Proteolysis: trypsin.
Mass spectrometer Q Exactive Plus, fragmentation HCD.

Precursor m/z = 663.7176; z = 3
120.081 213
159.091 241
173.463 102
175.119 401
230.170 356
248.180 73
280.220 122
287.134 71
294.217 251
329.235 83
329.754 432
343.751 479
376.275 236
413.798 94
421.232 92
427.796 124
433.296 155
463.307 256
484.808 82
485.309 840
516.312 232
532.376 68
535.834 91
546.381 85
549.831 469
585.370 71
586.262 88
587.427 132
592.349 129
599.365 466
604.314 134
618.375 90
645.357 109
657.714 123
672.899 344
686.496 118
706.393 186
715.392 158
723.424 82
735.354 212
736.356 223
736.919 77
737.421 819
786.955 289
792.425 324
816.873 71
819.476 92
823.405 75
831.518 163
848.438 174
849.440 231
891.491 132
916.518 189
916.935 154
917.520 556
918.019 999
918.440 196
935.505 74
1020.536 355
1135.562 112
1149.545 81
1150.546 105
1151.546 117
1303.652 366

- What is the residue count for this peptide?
  Residues: 13.

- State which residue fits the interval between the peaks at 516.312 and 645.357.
  The spacing comes out at 129.045. That corresponds to glutamate (E), residue mass 129.043.

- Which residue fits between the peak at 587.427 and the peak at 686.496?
  A residue mass of 99.068, that of valine (V), matches the observed gap of 99.069.

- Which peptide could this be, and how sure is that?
  [TMT6plex]-K[TMT6plex]VPADEVFEVLER
Conf.: 0.99
Also possible: nothing close

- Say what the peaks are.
  485.31  b5^2+
737.42  b9^2+
343.75  b2^2+
549.83  b6^2+
599.37  b7^2+
175.12  y1
1303.65  y11
230.17  intact tag
1020.54  y8
672.90  b8^2+
792.43  y6
786.96  b10^2+
294.22  b1^2+
516.31  y4
120.08  immonium F
587.43  b1
891.49  y7
427.80  b4^2+
657.71  precursor-H2O^3+
686.50  b2
1135.56  y9
645.36  y5
287.13  y2-NH3

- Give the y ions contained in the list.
  y1, y4, y5, y6, y7, y8, y9 and y11.